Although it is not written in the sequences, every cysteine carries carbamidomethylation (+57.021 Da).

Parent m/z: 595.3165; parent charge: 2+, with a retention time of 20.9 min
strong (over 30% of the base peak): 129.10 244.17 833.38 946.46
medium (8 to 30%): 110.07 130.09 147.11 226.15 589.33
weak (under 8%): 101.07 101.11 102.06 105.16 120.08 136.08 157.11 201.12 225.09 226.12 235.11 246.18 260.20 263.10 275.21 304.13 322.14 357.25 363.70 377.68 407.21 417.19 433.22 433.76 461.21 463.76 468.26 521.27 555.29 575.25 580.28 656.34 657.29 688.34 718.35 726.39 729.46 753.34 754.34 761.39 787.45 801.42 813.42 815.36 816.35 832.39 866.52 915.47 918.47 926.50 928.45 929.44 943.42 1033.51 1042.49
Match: RPVDSYDIPK
Match confidence: 99%
Could also be: none found
Modifications: none | Elemental formula: C53H84N14O17 | Precursor error: +3.8 ppm | Share of listed intensity explained: 67% | Bond coverage: 7 of 9 | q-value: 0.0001 | Source protein: LIM domain only protein 7 (LMO7, Q8WWI1) | Species: Homo sapiens
Identified fragments: 147.11 [y1], 244.17 [y2], 357.25 [y3], 1033.51 [y9], 468.26 [b4], 555.29 [b5], 718.35 [b6], 833.38 [b7], 417.19 [b7^2+], 946.46 [b8], 129.10 [y1-H2O], 130.09 [y1-NH3], 226.15 [y2-H2O], 815.36 [b7-H2O], 816.35 [b7-NH3], 928.45 [b8-H2O], 929.44 [b8-NH3], 918.47 [a8], 101.11 [K immonium], 136.08 [Y immonium]

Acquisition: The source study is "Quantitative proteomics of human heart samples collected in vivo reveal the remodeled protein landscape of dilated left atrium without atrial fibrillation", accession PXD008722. Organism of origin: Homo sapiens. Conditions of this sample: material: right atrium biopsy; clinical group: mitral valve regurgitation; fraction: 9. Proteins were cut into peptides with trypsin. The fragmentation method was HCD, and the measurements were made on Q Exactive.